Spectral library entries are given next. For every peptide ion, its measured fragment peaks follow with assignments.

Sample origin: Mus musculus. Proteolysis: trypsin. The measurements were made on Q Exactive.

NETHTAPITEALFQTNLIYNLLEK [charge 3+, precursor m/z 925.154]
389.240 1746 y3
538.757 2349 b10-H2O++
547.762 5371 b10++
548.257 2568 b10++ isotope
583.276 5410 b11++
616.362 2166 y5
654.284 2322 b6
779.435 8394 y6
864.426 3020 b8
892.515 7095 y7
941.477 4836 b17++
965.495 2009
1005.603 2817 y8
1119.655 3066 y9
1120.644 3025 y9 isotope
1165.557 10000 b11
1220.696 5283 y10
1221.697 6597 y10 isotope
1278.642 4985 b12
1348.770 2421 y11
1349.731 2142
Estimated confidence: 0.99

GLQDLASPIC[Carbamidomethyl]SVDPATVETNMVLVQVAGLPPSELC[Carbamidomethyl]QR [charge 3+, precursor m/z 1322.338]
299.173 182 b3
341.218 184 int LVQ
463.209 171 y3
493.739 386 y8++
527.283 255 b5
576.289 214 y4
598.320 684 b6
667.342 179 b7-H2O
668.337 206
672.303 339 int PIC[Carbamidomethyl]SVD
685.354 971 b7
759.333 257
830.372 297
889.421 339 y7
895.489 381 b9
927.442 171
943.456 327
959.418 185
968.465 214 y8-H2O
969.454 515 y8-NH3
986.474 10000 y8
1055.516 268 b10
1058.486 190
1099.562 515 y9
1100.537 940
1101.025 426
1156.582 2363 y10
1223.611 181 b12-H2O
1227.618 1570 y11
1241.624 324 b12
1326.687 628 y12
1356.658 614 b13
1454.743 598 y13
1515.701 173
1516.683 234
1553.809 298 y14
1626.796 229
1666.911 282 y15
1667.897 325 y15 isotope
1724.859 279 b17
Estimated confidence: 0.99

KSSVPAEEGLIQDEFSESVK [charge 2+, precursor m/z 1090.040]
183.150 407
216.135 338 b2
298.138 424 int PAE
333.214 658 y3
374.241 1863 a4
384.224 1499 b4-H2O
402.235 3445 b4
549.290 1095 y5
696.354 544 y6
699.367 601 b7
710.367 598
825.399 594 y7
828.413 1116 b8
889.430 1331 y16++
940.433 1202 y8
998.515 534 b10
1008.415 1341
1068.484 1667 y9
1069.509 1157
1081.041 2222 precursor-H2O++
1111.583 576
1181.568 1711 y10
1351.660 2575 y12
1352.681 1653 y12 isotope
1354.666 624
1480.689 926
1481.713 593
1609.759 590 y14
1680.786 569 y15
1777.850 10000 y16
Estimated confidence: 0.99